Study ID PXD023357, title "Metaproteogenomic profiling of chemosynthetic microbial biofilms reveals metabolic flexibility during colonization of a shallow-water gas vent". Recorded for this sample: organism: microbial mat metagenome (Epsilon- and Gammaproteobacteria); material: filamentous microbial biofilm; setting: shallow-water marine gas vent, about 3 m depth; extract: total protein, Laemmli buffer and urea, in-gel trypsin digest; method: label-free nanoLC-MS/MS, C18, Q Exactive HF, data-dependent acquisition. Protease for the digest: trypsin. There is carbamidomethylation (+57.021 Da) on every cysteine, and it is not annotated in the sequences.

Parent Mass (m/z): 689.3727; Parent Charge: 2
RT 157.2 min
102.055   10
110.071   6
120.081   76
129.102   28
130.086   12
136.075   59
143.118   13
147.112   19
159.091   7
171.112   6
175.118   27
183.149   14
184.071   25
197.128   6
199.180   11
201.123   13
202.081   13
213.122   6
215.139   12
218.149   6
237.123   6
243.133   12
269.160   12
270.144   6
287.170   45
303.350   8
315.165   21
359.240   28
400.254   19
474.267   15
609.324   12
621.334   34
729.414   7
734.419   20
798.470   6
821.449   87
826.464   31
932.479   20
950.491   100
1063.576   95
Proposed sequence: GSGLLESLFDIAR [very high, 99%]
PTMs: none; Formula: C61H100N16O20; Theoretical neutral mass: 1376.7300 Da; Error: +0.6 ppm; Bonds covered: 9 of 12; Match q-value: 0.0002; Observed mass: 1376.731 Da; Order taken from the database: G1-G3, I11-A12
What each peak is: {"immonium E": 102.055, "immonium F": 120.081, "internal GL-CO": 143.118, "internal GL": 171.112, "y1": 175.118, "b3-H2O": 184.071, "internal SL": 201.123, "b3": 202.081, "internal LE-CO": 215.139, "internal LE": 243.133, "a4": 287.170, "b4": 315.165, "y3": 359.240, "y4": 474.267, "y5": 621.334, "y6": 734.419, "y7": 821.449, "y8-H2O": 932.479, "y8": 950.491, "y9": 1063.576}